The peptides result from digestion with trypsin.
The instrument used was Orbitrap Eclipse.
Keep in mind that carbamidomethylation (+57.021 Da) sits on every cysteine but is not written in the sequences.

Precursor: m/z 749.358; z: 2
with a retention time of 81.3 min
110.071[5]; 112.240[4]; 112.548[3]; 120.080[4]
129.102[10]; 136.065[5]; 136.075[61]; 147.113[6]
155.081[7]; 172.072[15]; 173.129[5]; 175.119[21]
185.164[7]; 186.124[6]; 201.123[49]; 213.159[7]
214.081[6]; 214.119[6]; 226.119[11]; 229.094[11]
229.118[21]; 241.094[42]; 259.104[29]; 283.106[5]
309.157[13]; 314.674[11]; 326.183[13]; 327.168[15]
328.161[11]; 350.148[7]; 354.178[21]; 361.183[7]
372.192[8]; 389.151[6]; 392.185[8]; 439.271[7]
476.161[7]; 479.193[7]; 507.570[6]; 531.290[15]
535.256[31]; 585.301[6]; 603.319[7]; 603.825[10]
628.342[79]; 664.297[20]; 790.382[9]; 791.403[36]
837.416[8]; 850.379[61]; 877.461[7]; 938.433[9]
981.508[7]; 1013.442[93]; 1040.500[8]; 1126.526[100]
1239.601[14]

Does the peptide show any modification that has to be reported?
Nope.

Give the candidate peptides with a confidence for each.
GNSILYWECLDK (99%)

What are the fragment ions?
- y8, 1126.526
- y7, 1013.442
- y6, 850.379
- imm(Y), 136.075
- int. SI, 201.123
- b3-H2O, 241.094
- y4, 535.256
- b3, 259.104
- b4-H2O, 354.178
- int. LD, 229.118
- y5, 664.297
- b2, 172.072
- y9, 1239.601
- y1-H2O, 129.102
- b4, 372.192
- int. WEC, 476.161
- int. YW, 350.148
- int. YWE, 479.193
- int. CLD, 389.151
- y1, 147.113
- int. SI-CO, 173.129